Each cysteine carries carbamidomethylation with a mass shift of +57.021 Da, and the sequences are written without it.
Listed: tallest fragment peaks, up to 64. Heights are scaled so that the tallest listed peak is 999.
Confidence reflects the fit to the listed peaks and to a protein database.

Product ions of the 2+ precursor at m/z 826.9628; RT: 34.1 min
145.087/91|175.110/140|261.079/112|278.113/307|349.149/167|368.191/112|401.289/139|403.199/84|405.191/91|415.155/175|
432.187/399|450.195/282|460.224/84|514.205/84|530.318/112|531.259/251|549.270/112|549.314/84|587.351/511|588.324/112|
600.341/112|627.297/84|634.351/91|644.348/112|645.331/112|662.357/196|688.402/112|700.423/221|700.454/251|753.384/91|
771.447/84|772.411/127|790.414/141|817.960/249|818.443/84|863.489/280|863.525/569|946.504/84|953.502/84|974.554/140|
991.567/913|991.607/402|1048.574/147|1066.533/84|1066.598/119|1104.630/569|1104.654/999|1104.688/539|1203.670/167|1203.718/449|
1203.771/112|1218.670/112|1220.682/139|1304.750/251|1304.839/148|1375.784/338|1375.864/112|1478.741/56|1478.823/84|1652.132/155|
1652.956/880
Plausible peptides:
1. YNATVIQYIGELLR - 99%
Elemental formula: C76H121N19O22
Calculated monoisotopic mass: 1651.8934 Da
Intensity explained: 47%
Cleavages seen: 9 of 13
Order not shown by the fragments: Y1-N2, G10-E11, L12-R14
What each peak is: y8+ = 991.567 | y9+ = 1104.630 | y5+ = 587.351 | y10+ = 1203.718 | b4-H2O+ = 432.187 | y12+ = 1375.784 | b2+ = 278.113 | b4+ = 450.195 | y7+ = 863.489 | b5-H2O+ = 531.259 | y11+ = 1304.750 | precursor-H2O++ = 817.960 | y6+ = 700.423 | b6+ = 662.357 | b3+ = 349.149 | b7+ = 790.414 | y3+ = 401.289 | b7-H2O+ = 772.411 | b5+ = 549.270 | y12++ = 688.402 | b6-H2O+ = 644.348 | b6-NH3+ = 645.331 | precursor-NH3++ = 818.443

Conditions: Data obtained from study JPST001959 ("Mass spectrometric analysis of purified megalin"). Organism of origin: Rattus rattus. Megalin was purified from rat tissue and analysed by mass spectrometry to identify co-purified proteins that may be endogenous ligands. The study consists of a single run of the purified megalin preparation. Sample details: extract: purified megalin with co-purified proteins. Cleavage enzyme: trypsin. Mass spectrometer used: TripleTOF 5600.